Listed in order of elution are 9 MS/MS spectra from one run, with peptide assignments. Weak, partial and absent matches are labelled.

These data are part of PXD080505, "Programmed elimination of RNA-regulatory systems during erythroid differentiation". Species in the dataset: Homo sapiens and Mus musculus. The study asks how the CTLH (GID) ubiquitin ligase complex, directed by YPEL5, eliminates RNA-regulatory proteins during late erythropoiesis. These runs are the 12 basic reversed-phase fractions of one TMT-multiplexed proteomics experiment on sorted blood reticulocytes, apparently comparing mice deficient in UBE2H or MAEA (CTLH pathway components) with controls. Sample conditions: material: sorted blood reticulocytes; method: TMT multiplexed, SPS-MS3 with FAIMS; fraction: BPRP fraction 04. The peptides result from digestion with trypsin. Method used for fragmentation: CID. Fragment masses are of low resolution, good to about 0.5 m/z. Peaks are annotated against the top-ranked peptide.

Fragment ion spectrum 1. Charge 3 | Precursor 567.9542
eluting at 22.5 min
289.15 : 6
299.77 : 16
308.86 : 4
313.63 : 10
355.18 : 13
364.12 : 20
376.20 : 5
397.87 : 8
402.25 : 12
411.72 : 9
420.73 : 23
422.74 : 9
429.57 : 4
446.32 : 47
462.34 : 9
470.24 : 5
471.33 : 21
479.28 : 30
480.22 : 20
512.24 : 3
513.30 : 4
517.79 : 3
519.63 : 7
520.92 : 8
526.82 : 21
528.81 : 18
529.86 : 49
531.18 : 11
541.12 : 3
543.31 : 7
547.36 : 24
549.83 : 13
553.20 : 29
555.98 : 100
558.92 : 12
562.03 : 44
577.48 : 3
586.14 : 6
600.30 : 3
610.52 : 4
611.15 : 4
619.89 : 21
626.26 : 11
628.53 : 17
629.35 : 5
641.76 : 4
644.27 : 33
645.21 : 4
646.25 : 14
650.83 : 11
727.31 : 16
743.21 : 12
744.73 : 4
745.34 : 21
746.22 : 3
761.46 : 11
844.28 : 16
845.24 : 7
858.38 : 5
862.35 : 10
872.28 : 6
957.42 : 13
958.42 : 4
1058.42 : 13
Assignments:
529.86,y9^2+
446.32,b2
562.03,parent-H2O^3+
644.27,b4
479.28,y8^2+
420.73,b6-H2O^2+
745.34,b5
471.33,b7^2+
619.89,y11-H2O^2+
528.81,b8^2+
844.28,y7
727.31,b5-H2O
646.25,y5
957.42,y8
1058.42,y9
402.25,y3
531.18,y4
626.26,b4-H2O
650.83,b10^2+
422.74,y7^2+
462.34,b7-H2O^2+
543.31,b3
845.24,y7 13C
289.15,y2
586.14,b9^2+
470.24,y8-H2O^2+
858.38,b6
958.42,y8 13C
513.30,y4-H2O
645.21,b4 13C
641.76,b10-H2O^2+
746.22,b5 13C
Match: [+229.1629]-TDPTTLT[-18.0106]DDEINR (confidence 0.60); alternatively [+229.1629]-TDPTT[-18.0106]LTDDEINR (confidence 0.10); alternatively [+229.1629]-TDPTTLTD[-18.0106]DEINR (confidence 0.10); alternatively [+229.1629]-TDPT[-18.0106]TLTDDEINR (confidence 0.10)

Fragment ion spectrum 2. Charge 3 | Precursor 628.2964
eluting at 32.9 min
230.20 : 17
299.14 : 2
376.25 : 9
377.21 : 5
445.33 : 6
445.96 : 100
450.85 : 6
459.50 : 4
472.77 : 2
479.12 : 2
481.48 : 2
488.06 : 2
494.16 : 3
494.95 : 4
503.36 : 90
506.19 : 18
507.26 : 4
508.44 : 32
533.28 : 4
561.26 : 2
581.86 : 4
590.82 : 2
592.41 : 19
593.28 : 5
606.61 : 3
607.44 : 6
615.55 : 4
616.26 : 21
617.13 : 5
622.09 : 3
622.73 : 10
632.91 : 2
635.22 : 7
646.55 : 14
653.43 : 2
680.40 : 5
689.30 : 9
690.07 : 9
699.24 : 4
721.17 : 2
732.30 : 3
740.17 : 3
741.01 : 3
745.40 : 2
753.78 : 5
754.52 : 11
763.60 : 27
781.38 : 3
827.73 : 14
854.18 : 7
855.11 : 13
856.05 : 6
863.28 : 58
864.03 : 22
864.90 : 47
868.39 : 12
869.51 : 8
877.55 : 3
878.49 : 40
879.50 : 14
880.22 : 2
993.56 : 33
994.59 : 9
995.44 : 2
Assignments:
503.36,y6^2+
878.49,b5
508.44,b6^2+
763.60,b4
616.26,y8-NH3^2+ or y8-H2O^2+
592.41,y3
506.19,b2
646.55,b8^2+
879.50,b5 13C
868.39,y5
754.52,b10^2+
622.73,parent-H2O^3+
689.30,y9^2+
376.25,y1
869.51,y5 13C
635.22,b3
607.44,a3
593.28,y3 13C
581.86,b7^2+
507.26,b2 13C
Match: [+229.1629]-FEEQDDFESEK[+229.1629], carrying a sodium ion in place of a proton (+21.982 Da) at an undetermined site (confidence 0.90)

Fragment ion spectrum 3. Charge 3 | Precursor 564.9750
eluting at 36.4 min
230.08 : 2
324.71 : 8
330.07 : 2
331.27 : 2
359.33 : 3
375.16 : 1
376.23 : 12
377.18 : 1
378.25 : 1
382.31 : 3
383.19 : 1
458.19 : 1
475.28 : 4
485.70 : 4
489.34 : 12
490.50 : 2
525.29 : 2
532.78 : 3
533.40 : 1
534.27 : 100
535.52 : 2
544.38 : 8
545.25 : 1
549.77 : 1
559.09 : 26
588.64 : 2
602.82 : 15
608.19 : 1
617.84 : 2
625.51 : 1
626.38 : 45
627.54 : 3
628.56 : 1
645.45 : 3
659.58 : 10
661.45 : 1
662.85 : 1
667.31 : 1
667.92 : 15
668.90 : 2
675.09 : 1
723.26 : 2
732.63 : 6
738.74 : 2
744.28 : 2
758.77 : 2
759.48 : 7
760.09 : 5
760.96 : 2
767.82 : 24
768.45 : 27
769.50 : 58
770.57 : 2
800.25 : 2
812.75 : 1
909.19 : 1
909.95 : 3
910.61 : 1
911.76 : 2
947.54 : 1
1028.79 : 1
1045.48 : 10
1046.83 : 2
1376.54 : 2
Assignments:
534.27,b7^2+
626.38,y3
559.09,parent-H2O^3+
602.82,b8^2+
667.92,y9^2+
489.34,y2
376.23,y1
659.58,b9^2+
475.28,y5^2+
382.31,y4^2+
627.54,y3 13C
525.29,b7-H2O^2+
490.50,y2 13C
377.18,y1 13C
Match: [+229.1629]-EVSAQWDHLK[+229.1629] and a sodium ion in place of a proton (+21.982 Da), position not fixed by the fragments (confidence 0.90)

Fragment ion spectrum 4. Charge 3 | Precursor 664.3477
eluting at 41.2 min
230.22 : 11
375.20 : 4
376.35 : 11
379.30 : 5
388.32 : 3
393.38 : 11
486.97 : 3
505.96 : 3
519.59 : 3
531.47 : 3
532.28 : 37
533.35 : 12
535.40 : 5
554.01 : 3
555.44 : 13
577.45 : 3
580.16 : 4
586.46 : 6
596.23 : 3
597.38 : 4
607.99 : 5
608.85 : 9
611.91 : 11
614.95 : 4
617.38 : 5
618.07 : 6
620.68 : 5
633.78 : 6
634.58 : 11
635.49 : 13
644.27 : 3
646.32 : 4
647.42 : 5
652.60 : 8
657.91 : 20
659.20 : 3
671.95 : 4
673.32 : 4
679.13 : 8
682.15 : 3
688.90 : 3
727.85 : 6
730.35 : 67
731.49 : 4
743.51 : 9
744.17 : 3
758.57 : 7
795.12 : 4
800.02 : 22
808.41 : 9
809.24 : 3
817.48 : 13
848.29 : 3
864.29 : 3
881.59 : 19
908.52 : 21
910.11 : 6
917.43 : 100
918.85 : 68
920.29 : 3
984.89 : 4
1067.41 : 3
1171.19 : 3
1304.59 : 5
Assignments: no assignments
Match: no confident match

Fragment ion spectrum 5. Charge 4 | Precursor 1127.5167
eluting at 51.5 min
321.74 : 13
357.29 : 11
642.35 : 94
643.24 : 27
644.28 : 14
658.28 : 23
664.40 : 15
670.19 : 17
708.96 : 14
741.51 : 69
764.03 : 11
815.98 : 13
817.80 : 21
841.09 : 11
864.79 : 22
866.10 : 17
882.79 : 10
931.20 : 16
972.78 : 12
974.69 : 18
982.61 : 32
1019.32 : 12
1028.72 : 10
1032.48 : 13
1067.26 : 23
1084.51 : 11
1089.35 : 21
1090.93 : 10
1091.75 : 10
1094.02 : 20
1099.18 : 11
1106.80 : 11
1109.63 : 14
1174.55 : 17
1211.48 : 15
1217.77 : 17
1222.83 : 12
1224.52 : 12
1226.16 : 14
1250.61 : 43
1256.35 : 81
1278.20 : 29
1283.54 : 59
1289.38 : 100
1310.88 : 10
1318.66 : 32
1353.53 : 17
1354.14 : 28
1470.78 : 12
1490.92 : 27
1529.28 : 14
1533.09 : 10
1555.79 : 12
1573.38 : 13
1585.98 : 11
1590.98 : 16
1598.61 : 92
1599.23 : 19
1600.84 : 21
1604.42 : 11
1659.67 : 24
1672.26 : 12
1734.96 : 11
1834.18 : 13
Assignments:
642.35,y5
1598.61,b28^2+
741.51,y6
1318.66,b22^2+
1354.14,b23^2+
1490.92,b26^2+
643.24,y5 13C
658.28,b4 or b10^2+
1067.26,b18^2+
1211.48,b9-NH3
1109.63,y10-H2O
708.96,b11^2+
1834.18,b33^2+
321.74,y5^2+
Match: [+229.1629]-GQDQNFHGDSTESNITN[+0.9840]GDC[+57.0215]VEADGTSEPSSSLVVPEQLR (confidence 0.40); alternatively [+229.1629]-GQDQNFHGDSTESNITNGDC[+57.0215]VEADGTSEPSSSLVVPEQLR as its M+1 isotope (confidence 0.30); alternatively [+229.1629]-GQDQNFHGDSTESN[+0.9840]ITNGDC[+57.0215]VEADGTSEPSSSLVVPEQLR (confidence 0.10); alternatively [+229.1629]-GQDQN[+0.9840]FHGDSTESNITNGDC[+57.0215]VEADGTSEPSSSLVVPEQLR (confidence 0.05)

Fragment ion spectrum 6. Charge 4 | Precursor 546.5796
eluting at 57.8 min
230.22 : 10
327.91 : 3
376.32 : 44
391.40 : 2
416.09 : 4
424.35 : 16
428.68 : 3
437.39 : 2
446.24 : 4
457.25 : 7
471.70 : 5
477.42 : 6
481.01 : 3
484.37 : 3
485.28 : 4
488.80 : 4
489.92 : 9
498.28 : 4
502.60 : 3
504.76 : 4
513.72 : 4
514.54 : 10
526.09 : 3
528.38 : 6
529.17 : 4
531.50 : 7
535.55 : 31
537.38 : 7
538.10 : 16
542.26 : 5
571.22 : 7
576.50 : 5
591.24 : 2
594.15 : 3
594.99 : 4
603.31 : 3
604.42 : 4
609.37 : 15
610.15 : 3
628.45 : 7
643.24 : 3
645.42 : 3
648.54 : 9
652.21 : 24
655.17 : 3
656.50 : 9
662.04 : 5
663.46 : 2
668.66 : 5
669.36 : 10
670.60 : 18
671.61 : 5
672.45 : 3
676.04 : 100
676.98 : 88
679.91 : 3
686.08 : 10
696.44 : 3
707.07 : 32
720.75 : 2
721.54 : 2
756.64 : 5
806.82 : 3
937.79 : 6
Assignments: no assignments
Match: no peptide assigned

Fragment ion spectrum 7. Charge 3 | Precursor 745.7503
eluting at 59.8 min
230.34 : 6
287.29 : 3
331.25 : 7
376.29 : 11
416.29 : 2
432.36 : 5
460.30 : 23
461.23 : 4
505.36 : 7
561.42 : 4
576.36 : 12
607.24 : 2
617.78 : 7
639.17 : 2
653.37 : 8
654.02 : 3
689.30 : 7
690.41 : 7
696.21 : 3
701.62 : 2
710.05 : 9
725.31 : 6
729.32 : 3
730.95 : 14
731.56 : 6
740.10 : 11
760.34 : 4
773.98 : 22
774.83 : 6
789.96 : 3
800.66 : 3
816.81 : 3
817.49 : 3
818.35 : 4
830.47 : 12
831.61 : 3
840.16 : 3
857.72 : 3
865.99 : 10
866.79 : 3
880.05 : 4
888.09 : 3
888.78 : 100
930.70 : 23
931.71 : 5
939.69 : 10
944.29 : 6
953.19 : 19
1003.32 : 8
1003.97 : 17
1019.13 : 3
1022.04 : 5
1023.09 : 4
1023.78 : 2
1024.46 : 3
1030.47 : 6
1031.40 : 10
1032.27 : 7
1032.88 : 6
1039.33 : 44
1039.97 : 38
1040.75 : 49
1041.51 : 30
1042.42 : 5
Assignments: no assignments
Match: no reliable match

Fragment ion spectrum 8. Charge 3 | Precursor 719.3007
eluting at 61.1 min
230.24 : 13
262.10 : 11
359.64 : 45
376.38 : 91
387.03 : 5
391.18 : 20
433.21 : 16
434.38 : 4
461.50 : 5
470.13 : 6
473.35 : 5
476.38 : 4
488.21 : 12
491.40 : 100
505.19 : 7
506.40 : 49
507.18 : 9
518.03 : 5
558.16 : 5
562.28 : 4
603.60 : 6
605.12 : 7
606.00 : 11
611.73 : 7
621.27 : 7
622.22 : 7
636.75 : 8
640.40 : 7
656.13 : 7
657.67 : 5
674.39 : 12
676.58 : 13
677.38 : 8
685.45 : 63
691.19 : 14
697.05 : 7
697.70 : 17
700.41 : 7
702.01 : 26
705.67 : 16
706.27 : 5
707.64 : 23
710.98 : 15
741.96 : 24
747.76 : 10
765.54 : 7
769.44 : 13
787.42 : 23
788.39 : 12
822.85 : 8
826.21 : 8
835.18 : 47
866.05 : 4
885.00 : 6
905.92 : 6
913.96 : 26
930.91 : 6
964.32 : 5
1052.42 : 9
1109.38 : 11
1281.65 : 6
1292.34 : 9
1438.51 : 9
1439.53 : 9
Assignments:
685.45,y11^2+
506.40,y4
835.18,y13^2+
359.64,y6^2+
913.96,y15^2+
741.96,y12^2+
787.42,b7
391.18,y3
433.21,y7^2+
710.98,b12-H2O^2+
769.44,b7-H2O
674.39,b6
788.39,b7 13C
488.21,b5
262.10,y2
1438.51,b12
1439.53,b12 13C
605.12,y10^2+
621.27,y5
Match: TDLGTWLC[+57.0215]DDNFPDDESR (confidence 0.99)
Monoisotopic mass: 2154.8800 Da; Bond coverage: 11 of 17

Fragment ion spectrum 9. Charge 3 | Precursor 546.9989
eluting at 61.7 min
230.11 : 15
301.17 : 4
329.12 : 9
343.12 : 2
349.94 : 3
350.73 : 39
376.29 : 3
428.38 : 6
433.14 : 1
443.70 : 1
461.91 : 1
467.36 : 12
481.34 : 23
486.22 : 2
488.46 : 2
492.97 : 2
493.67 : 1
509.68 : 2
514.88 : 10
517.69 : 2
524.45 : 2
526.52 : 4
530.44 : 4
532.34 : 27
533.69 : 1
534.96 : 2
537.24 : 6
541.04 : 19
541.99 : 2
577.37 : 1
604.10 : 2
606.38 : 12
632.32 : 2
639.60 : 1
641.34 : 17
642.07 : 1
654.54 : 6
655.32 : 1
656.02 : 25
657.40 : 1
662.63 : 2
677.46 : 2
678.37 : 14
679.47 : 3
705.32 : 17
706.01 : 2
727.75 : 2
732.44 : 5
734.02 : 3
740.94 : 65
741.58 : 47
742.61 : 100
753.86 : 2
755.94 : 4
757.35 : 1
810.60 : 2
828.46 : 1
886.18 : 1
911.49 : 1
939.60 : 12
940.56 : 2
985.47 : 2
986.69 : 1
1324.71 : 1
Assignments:
656.02,y11^2+
481.34,b7^2+
678.37,y5
606.38,y10^2+
329.12,b1
654.54,b4
428.38,b2
301.17,a1
376.29,y1
679.47,y5 13C
632.32,b11^2+
985.47,y8
Match: [+229.1629]-VVLIVGETGSGK[+229.1629] plus a sodium ion in place of a proton (+21.982 Da), site not determined (confidence 0.40)